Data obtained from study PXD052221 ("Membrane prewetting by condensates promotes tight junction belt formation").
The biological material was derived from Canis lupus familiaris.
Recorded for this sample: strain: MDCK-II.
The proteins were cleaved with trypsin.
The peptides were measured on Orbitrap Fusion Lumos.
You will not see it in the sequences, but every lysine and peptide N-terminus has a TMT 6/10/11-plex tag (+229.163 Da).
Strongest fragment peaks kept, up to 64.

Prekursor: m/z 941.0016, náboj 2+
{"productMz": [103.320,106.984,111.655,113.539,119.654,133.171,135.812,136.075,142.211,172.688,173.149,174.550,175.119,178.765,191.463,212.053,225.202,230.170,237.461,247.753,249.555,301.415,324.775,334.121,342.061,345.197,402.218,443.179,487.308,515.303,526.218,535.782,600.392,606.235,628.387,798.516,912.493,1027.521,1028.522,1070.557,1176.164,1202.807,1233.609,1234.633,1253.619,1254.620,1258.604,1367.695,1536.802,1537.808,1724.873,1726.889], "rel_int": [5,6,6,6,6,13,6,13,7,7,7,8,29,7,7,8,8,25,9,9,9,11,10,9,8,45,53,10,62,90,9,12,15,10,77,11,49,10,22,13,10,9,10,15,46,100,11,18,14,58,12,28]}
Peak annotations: y1 (175.119); y8 (912.493); y9 (1027.521); y11 (1253.619); y14 (1536.802); b1 (345.197); b2 (402.218); b3 (515.303); b4 (628.387); b8 (1070.557); b9 (1233.609); a3 (487.308); a4 (600.392); internal-PEDT (443.179); Y immonium (136.075); whole tag (230.170)
What it could be:
  DGLLPEDTYVVGFAR (99%)
Modifications: only the fixed ones | Elemental formula: C83[13C]4H134N19[15N]O26 | Monoisotopic mass: 1879.9883 Da | Error: +0.2 ppm | Share of listed intensity explained: 53% | Observed mass: 1879.989 Da | Order not shown by the fragments: P5-E6, V10-A14